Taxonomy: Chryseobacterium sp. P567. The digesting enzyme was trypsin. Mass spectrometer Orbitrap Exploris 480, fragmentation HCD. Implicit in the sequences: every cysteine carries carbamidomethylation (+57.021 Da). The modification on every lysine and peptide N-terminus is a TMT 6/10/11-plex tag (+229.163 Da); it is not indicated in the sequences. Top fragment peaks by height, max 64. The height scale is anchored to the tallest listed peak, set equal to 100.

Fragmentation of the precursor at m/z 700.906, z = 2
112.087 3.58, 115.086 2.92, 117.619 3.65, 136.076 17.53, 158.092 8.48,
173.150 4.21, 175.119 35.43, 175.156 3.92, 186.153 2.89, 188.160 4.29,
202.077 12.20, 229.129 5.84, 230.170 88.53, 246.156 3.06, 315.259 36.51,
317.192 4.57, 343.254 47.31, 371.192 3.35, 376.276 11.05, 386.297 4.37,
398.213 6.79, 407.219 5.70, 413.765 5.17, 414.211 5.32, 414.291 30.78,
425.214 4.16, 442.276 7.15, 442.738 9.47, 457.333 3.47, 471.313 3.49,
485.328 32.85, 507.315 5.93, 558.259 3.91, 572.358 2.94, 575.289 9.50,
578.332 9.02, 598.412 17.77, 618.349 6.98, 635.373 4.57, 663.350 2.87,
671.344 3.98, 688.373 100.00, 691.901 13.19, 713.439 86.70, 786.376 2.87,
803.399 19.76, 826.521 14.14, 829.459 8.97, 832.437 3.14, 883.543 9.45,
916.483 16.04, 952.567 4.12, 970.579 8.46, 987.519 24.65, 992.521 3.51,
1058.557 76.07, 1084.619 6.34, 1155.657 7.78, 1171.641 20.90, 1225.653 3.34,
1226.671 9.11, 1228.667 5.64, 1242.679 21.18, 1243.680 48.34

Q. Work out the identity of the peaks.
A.
  688.373 y7+
  230.170 whole tag
  713.439 b5+
  1058.557 y11+
  343.254 b1+
  315.259 a1+
  175.119 y1+
  485.328 b3+
  414.291 b2+
  987.519 y10+
  803.399 y8+
  598.412 b4+
  916.483 y9+
  826.521 b6+
  691.901 parent-H2O++
  575.289 y6+
  883.543 b7+
  158.092 y1-NH3+
  970.579 b8+
  1155.657 b10+
  1084.619 b9+
  229.129 y2-NH3+
  414.211 y4-NH3+
  317.192 y3+
  386.297 a2+
  952.567 b8-H2O+
  671.344 y7-NH3+
  558.259 y6-NH3+
  112.087 imm R-NH3
  457.333 a3+
  371.192 AAID internal
  246.156 y2+
  786.376 y8-NH3+

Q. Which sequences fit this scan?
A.
1) IAAIDIGSNAAR 99%

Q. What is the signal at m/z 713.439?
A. The peak at m/z 713.439 is b5+: the first 5 residues (IAAID), charge 1+.

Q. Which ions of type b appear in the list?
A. b1, b2, b3, b4, b5, b6, b7, b8, b9 and b10.

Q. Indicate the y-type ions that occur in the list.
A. y1, y2, y3, y6, y7, y8, y9, y10 and y11.

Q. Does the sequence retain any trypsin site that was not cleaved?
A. None were missed.